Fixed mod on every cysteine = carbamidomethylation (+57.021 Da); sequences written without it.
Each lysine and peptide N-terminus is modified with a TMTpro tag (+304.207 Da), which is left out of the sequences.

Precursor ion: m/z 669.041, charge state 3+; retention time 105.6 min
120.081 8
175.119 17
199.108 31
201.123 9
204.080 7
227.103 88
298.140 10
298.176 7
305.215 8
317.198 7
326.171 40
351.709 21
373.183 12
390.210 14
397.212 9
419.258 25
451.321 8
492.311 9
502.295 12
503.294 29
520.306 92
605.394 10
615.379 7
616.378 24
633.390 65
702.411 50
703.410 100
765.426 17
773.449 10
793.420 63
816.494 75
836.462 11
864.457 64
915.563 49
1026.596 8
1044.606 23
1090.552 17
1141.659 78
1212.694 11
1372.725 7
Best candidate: NTLCAPEVISLINTR, firm
PTMs: only the fixed ones | Molecular formula: C80[13C]7H150N22[15N]2O27S | Share of listed intensity explained: 89% | Bond coverage: 13 of 14 | Protein match: FAS-associated factor 2 (FAF2, Q96CS3) | Order taken from the database: N13-T14
Fragment assignments:
m/z 175.119: y(1)
m/z 199.108: internal PE-CO
m/z 201.123: internal IS
m/z 227.103: internal PE
m/z 298.140: internal APE
m/z 305.215: tag ion
m/z 326.171: internal PEV
m/z 373.183: y(3)-NH3
m/z 390.210: y(3)
m/z 419.258: b(1)
m/z 492.311: a(2)
m/z 502.295: b(2)-H2O
m/z 503.294: y(4)
m/z 520.306: b(2)
m/z 605.394: a(3)
m/z 615.379: b(3)-H2O
m/z 616.378: y(5)
m/z 633.390: b(3)
m/z 703.410: y(6)
m/z 765.426: a(4)
m/z 793.420: b(4)
m/z 816.494: y(7)
m/z 836.462: a(5)
m/z 864.457: b(5)
m/z 915.563: y(8)
m/z 1026.596: y(9)-H2O
m/z 1044.606: y(9)
m/z 1090.552: b(7)
m/z 1141.659: y(10)
m/z 1212.694: y(11)
m/z 1372.725: y(12)

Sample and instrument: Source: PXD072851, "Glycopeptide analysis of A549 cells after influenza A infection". Sample details: organism: Homo sapiens; influenza A virus; strain: A549; material: cells; fraction: F13. Digestion: trypsin. Note that fragmentation was by HCD.